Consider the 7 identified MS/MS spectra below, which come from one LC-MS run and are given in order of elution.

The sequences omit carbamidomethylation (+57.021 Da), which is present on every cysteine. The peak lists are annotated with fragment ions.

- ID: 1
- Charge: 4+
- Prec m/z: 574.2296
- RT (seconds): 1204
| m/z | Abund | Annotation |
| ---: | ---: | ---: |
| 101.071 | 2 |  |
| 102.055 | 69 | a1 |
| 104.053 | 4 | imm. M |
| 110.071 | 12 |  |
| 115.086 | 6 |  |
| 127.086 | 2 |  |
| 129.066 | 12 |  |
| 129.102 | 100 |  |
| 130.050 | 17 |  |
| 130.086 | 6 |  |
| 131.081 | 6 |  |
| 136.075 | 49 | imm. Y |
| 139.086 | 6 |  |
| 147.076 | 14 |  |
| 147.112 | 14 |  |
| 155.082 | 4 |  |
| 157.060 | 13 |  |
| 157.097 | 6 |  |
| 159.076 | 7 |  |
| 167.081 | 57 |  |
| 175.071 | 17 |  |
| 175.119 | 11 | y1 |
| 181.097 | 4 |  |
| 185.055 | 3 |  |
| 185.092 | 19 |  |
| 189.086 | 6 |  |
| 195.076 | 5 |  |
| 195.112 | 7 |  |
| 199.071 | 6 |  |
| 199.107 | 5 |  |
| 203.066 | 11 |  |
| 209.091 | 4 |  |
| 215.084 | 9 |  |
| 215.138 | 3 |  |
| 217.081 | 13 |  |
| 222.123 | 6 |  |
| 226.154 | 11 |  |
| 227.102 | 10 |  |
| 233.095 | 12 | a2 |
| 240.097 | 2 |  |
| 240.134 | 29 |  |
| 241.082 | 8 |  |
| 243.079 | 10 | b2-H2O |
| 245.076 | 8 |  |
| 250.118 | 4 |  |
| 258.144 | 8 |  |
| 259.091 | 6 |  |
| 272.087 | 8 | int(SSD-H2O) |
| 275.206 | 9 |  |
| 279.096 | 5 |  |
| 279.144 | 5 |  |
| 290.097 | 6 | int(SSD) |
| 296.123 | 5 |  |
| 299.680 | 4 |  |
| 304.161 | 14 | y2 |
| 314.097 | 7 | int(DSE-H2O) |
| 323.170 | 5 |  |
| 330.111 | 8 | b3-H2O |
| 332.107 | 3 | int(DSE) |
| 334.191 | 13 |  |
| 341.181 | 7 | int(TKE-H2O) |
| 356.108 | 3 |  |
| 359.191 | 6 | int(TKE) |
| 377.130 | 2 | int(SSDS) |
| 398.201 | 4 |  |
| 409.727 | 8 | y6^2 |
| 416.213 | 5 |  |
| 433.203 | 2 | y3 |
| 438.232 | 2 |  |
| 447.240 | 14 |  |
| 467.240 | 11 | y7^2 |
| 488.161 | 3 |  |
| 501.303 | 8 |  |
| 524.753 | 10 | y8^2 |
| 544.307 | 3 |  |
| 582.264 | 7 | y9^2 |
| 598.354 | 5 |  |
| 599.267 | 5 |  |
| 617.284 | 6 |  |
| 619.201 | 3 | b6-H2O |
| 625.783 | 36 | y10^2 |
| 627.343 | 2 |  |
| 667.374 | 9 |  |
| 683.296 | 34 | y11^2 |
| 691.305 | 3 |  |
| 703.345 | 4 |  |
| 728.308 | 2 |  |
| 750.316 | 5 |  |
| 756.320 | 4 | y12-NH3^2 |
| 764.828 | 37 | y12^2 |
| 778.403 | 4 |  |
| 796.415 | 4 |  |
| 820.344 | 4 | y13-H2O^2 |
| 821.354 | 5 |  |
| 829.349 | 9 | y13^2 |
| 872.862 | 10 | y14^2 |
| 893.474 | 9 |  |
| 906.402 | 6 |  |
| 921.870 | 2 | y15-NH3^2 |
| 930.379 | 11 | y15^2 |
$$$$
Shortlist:
  EMSSDSEYDSDDDRTKEER (99%)
Monoisotopic mass: 2292.8924 Da | Protein match: Eukaryotic translation initiation factor 5B (EIF5B, O60841) | Protein's organism: Homo sapiens

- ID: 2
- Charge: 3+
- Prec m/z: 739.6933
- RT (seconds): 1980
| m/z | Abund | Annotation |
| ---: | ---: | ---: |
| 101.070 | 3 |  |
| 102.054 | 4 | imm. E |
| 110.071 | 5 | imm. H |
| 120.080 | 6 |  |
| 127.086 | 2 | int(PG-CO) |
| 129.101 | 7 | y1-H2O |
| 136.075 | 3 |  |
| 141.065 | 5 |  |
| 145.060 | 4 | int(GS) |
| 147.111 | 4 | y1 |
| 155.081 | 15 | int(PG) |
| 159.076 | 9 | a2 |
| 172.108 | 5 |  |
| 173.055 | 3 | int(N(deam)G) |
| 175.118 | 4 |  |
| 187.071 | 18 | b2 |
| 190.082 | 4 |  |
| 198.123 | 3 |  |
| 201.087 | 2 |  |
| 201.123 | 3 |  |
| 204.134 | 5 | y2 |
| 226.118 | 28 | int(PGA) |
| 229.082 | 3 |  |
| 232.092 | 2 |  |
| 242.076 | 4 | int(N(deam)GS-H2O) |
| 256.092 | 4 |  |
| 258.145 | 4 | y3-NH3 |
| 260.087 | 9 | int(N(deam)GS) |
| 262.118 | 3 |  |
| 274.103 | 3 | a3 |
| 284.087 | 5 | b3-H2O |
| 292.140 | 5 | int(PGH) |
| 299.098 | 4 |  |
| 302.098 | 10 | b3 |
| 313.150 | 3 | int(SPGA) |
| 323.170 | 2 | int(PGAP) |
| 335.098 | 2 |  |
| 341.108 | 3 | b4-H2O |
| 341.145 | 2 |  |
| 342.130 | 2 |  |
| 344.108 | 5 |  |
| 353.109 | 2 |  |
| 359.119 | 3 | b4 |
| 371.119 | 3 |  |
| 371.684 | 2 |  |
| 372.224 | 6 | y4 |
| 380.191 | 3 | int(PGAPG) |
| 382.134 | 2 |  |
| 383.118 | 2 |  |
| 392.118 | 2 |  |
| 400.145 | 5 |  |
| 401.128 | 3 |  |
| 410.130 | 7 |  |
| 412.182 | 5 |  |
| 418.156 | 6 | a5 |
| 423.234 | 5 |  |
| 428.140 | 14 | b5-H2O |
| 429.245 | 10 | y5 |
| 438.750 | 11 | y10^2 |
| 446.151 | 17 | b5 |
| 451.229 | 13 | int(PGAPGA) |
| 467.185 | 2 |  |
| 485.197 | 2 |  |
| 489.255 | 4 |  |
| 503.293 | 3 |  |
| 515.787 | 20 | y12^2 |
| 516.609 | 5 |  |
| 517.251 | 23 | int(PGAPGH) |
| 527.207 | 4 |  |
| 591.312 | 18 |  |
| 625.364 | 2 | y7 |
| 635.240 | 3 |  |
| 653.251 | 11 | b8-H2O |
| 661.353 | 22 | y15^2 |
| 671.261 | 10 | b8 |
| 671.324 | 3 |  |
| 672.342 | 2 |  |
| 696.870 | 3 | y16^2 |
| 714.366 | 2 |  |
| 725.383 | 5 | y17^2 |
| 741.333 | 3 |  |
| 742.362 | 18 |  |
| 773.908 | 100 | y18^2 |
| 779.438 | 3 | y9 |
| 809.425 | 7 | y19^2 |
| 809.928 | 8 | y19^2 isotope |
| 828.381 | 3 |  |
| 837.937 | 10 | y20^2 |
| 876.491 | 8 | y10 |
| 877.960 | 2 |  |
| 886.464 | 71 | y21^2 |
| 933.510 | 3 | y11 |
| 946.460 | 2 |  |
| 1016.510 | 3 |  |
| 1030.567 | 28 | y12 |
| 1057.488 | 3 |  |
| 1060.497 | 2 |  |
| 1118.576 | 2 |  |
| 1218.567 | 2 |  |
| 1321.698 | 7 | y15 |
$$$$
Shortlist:
  GEN(deam)GSPGAPGAPGHPGPPGPVGPAGK (99%)
Monoisotopic mass: 2216.0610 Da | Protein match: Collagen alpha-1(III) chain (COL3A1, P02461) | Protein's organism: Homo sapiens

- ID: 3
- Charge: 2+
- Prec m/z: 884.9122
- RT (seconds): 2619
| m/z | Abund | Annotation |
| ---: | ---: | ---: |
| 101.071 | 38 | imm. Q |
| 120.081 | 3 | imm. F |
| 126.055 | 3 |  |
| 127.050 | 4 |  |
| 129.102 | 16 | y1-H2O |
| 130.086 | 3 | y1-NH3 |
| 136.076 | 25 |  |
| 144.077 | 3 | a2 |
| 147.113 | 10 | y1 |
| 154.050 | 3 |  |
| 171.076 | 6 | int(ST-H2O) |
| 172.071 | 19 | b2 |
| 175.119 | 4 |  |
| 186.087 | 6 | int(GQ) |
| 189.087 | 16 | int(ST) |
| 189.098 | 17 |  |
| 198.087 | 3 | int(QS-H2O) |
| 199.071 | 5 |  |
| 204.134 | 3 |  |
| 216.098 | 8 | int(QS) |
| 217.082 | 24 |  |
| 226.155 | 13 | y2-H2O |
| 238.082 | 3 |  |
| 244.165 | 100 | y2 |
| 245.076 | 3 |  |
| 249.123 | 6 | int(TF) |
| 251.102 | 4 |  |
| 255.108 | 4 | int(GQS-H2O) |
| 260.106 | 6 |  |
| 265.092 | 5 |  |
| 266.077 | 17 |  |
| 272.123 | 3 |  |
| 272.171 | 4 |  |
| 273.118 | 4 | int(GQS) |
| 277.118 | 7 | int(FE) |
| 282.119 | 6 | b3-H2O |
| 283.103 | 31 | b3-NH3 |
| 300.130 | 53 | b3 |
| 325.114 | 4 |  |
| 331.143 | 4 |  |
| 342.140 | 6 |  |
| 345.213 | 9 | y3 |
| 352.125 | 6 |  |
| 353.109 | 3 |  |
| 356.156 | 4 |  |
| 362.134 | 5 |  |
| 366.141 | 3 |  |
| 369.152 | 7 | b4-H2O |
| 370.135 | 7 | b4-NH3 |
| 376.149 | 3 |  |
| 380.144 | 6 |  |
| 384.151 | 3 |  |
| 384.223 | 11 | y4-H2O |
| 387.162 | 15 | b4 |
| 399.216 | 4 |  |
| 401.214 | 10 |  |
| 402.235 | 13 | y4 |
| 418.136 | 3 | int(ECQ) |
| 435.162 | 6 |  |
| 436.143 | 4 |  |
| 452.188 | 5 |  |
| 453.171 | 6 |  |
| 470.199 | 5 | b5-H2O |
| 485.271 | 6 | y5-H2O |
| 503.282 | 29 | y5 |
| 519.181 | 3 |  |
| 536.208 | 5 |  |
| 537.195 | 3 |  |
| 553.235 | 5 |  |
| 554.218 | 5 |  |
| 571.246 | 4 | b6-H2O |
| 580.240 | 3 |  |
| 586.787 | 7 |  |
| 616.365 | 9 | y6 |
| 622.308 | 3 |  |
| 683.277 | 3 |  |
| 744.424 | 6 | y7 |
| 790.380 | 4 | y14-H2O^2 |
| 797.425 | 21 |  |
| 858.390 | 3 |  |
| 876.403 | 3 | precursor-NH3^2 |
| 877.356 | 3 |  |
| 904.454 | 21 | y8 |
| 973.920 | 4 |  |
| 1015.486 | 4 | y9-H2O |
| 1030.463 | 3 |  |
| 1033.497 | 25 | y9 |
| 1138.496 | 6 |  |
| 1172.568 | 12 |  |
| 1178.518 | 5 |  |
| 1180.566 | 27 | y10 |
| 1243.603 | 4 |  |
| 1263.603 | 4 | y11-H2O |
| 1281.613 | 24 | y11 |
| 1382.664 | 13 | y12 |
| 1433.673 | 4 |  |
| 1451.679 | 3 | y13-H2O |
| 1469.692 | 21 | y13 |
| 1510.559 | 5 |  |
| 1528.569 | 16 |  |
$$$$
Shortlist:
  NGQSTTFECQITGTPK (99%)
Monoisotopic mass: 1767.8098 Da | Protein match: Titin (TTN, Q8WZ42) | Protein's organism: Homo sapiens

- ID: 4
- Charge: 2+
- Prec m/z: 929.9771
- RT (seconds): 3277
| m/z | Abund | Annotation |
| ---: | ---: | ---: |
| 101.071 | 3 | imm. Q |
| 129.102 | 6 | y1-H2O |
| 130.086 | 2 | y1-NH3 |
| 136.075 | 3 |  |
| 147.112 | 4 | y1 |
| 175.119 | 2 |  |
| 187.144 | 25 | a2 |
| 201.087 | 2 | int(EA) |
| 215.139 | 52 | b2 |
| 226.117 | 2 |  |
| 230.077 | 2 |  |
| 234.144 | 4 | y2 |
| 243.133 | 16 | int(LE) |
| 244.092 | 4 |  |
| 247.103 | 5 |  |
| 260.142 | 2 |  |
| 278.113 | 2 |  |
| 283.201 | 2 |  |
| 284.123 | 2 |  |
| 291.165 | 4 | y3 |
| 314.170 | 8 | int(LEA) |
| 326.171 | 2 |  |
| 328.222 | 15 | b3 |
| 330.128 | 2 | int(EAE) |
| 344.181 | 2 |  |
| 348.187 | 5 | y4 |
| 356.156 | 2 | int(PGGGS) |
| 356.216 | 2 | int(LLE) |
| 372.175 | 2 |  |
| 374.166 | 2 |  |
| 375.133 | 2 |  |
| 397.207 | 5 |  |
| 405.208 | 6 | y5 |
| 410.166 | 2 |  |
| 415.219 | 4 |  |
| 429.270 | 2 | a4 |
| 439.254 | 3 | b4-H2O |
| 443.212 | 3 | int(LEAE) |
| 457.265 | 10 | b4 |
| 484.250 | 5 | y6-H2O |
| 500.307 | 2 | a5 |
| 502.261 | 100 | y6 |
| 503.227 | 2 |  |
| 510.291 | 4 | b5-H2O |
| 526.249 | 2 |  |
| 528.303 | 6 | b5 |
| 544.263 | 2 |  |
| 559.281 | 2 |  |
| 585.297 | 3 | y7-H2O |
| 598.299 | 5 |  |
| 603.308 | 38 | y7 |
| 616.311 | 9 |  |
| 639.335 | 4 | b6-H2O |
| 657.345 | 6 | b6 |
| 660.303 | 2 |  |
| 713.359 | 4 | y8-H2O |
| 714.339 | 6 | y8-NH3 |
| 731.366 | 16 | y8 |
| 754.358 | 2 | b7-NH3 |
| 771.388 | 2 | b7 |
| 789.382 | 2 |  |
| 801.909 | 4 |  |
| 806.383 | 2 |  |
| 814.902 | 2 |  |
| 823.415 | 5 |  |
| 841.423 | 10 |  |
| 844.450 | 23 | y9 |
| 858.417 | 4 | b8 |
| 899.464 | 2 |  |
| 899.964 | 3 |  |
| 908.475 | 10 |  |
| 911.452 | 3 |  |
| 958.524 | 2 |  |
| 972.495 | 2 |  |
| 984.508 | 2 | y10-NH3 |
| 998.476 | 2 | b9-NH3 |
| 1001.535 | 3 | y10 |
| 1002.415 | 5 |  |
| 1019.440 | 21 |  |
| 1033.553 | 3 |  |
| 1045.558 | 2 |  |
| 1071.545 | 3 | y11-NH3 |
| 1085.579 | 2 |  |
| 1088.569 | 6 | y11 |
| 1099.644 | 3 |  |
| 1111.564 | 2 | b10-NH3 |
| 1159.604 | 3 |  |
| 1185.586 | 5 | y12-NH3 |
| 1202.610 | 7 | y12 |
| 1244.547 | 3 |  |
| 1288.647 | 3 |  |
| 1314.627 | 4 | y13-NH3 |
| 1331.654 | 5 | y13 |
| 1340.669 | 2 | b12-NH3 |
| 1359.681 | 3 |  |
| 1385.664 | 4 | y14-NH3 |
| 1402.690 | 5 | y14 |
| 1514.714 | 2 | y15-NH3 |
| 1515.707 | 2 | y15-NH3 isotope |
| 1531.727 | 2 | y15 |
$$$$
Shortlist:
  TLLEAENSR(cit)LQTPGGGSK (99%)
Monoisotopic mass: 1857.9432 Da | Protein match: Nestin (NES, P48681) | Protein's organism: Homo sapiens
Likely interfering peptide: ENMKLPQPPEGQTYNN, charge 2, m/z 930.43; its peaks: b2 244.092, y2 247.103, b3 375.133, y3 410.166, b4 503.227, b5 616.311, b7 841.423, y9 1019.440, y11 1244.547

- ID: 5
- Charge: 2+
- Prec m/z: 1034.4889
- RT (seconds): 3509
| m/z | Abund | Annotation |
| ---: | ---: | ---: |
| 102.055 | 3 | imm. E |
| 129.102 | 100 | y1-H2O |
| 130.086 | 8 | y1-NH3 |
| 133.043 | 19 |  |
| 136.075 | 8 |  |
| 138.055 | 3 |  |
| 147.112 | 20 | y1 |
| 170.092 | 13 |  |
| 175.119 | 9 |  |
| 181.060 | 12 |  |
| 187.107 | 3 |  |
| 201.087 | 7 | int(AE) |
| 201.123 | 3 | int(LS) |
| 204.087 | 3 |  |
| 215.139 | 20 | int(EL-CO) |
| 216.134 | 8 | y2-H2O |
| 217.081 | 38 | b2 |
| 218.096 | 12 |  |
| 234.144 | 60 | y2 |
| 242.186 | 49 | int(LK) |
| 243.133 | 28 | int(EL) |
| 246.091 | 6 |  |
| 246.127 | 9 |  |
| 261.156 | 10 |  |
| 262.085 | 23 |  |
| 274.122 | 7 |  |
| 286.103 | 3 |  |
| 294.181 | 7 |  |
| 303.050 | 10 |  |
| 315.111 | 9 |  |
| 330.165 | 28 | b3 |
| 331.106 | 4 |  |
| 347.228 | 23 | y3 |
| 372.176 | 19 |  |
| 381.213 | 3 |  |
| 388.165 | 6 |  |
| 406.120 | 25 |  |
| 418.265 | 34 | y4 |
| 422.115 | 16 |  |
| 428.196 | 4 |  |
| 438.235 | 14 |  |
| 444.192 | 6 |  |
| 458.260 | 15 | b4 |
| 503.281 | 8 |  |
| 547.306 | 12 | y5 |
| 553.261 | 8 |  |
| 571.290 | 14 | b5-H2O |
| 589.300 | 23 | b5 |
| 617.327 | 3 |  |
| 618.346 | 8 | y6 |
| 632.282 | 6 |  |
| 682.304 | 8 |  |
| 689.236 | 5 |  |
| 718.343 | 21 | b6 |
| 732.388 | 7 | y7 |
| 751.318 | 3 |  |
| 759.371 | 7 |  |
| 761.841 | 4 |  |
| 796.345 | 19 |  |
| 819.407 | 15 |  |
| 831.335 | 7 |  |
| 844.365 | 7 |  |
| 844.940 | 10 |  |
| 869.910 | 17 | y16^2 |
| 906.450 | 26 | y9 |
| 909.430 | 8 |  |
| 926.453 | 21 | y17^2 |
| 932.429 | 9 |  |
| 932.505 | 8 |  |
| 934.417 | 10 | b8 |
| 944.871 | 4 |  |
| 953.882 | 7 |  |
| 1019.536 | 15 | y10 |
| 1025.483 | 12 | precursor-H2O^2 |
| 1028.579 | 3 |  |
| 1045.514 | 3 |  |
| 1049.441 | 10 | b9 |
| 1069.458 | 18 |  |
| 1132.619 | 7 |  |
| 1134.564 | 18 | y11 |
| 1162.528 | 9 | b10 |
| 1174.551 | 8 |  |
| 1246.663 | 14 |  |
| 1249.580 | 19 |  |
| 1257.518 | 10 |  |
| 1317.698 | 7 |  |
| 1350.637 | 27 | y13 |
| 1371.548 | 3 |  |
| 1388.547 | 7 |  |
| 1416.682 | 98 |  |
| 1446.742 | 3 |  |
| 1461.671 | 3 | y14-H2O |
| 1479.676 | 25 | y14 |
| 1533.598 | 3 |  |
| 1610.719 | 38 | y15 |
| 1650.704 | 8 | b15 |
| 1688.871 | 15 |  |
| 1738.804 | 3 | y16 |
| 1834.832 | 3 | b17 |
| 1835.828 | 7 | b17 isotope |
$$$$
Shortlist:
  SELKMETDDLSSNAEAISK (99%)
Monoisotopic mass: 2066.9678 Da | Protein match: Myosin-8 (MYH8, P13535) | Protein's organism: Homo sapiens

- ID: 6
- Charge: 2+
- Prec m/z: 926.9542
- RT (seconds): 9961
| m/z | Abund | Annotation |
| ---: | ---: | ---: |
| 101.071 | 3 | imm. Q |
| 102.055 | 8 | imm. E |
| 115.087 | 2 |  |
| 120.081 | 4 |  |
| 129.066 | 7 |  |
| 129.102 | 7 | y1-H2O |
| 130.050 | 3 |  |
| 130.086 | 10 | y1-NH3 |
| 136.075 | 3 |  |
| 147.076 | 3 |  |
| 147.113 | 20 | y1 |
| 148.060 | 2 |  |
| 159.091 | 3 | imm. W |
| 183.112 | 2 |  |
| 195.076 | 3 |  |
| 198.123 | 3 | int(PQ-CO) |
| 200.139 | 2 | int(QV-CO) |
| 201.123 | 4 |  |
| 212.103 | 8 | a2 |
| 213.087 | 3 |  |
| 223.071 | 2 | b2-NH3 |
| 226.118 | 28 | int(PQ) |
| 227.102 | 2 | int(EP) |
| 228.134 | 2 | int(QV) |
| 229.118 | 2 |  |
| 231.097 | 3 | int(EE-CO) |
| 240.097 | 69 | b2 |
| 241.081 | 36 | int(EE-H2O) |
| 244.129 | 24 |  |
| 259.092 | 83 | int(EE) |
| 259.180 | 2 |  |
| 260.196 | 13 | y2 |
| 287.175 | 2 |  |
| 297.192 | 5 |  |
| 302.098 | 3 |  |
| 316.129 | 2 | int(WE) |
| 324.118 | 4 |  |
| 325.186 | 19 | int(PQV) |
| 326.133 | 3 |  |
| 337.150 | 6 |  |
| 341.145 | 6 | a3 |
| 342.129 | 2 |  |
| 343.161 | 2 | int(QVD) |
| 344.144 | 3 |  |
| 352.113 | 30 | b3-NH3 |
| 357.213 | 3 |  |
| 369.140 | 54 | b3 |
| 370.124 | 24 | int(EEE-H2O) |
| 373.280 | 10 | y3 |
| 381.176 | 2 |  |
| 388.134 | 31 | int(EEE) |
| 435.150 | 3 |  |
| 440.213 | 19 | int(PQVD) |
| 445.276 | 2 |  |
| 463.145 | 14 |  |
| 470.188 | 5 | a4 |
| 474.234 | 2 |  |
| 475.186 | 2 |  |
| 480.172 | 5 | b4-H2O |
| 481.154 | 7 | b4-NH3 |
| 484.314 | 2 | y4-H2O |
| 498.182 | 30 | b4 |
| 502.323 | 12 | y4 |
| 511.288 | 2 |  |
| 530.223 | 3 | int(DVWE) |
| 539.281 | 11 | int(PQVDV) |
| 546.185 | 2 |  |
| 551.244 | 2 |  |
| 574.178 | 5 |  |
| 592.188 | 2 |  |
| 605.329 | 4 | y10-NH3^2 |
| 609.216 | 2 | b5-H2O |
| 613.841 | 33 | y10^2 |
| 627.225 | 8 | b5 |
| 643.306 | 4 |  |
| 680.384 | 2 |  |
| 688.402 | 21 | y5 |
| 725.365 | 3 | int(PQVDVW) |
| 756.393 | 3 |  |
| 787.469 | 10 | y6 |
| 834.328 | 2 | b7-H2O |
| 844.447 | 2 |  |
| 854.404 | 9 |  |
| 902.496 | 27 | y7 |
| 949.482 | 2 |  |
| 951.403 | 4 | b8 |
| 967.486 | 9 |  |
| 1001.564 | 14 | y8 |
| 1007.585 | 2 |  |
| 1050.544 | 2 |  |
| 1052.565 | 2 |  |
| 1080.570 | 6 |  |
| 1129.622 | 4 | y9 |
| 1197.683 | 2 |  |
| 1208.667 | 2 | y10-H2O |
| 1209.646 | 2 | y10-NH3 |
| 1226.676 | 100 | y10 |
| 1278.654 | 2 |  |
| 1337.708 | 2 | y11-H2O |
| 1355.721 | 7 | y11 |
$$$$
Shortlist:
  (pyro)-QQEEEPQVDVWELLK (99%)
Monoisotopic mass: 1851.8891 Da | Protein match: Myosin-binding protein C, slow-type (MYBPC1, Q00872) | Protein's organism: Homo sapiens

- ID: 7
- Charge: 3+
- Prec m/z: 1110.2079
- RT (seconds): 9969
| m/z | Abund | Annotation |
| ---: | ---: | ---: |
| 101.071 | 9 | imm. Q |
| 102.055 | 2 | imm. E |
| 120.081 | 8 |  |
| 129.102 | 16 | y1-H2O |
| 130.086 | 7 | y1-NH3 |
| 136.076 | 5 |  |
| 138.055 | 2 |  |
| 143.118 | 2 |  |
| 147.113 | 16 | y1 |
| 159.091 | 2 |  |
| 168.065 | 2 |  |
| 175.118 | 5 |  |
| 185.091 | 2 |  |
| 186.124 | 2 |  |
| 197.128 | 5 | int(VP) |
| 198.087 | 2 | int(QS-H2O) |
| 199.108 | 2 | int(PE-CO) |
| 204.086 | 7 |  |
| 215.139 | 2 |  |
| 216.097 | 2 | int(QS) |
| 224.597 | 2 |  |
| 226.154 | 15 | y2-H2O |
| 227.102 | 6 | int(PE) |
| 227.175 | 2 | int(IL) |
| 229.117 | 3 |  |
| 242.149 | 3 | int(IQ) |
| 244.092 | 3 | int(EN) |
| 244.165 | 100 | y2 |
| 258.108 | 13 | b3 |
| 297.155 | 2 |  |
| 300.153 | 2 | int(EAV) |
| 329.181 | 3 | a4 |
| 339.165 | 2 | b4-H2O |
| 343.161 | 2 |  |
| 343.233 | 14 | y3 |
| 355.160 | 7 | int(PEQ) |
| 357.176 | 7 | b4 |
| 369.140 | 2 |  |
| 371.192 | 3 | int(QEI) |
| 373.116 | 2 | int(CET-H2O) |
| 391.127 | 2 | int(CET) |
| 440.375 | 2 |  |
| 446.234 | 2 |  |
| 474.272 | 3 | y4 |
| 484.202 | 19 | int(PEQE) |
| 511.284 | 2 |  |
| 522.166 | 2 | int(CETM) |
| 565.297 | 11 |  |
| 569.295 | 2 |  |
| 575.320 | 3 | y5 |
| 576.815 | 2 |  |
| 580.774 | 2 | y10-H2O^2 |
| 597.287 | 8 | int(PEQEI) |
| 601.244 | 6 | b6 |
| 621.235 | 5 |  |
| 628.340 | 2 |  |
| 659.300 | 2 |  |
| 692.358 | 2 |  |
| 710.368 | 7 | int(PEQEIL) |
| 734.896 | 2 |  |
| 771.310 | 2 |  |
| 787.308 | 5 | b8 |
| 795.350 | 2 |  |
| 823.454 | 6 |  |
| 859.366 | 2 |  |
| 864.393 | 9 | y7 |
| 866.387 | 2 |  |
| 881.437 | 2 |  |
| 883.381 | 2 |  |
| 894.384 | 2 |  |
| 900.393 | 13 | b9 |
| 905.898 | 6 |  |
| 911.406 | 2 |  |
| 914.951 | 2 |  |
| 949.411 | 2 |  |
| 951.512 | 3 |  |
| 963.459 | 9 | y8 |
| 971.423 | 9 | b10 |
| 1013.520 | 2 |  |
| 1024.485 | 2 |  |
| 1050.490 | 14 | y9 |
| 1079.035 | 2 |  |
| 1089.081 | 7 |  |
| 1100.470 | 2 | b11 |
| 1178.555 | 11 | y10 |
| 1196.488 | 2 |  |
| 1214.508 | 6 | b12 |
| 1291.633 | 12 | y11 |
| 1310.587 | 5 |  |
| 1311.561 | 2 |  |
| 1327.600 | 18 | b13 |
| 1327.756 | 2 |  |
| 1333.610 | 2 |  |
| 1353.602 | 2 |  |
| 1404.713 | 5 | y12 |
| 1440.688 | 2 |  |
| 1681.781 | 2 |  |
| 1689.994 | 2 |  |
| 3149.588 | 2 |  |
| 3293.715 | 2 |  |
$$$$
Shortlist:
  GEAVDEGEIAENLPEQEILIQSVCETMVPK with an M+1 precursor (90%)
Monoisotopic mass: 3326.5898 Da | Protein match: Cytoplasmic dynein 1 heavy chain 1 (DYNC1H1, Q14204) | Protein's organism: Homo sapiens

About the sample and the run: Derived from Homo sapiens. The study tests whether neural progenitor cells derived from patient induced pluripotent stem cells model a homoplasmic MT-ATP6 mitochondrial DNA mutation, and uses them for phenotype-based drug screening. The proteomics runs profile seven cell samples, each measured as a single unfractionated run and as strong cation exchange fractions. The sample: method: strong cation exchange fractionation; extract: strong cation exchange peptide fraction; fraction: SCX fraction 3. Proteins were subjected to digestion with trypsin. The method of fragmentation was HCD.